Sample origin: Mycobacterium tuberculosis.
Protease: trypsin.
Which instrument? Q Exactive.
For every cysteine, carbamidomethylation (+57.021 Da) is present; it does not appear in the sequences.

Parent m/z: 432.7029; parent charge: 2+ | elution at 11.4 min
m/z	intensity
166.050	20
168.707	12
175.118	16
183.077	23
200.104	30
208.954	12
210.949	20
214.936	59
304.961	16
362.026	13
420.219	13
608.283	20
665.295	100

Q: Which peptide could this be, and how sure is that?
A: AQGGMASSR, near certain

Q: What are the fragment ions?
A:
| m/z | ion |
|---|---|
| 175.12 | y1+ |
| 183.08 | b2-NH3+ |
| 200.10 | b2+ |
| 420.22 | y4+ |
| 608.28 | y6+ |
| 665.30 | y7+ |

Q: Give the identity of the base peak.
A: m/z 665.295 = y7+; the last 7 residues (GGMASSR), charge 1+.

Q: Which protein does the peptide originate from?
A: Fatty acid synthase (fas, A0ABD4PYJ0), residues 670 to 678 (other genes whose proteins hold it: 1).

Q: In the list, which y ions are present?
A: y1, y4, y6 and y7.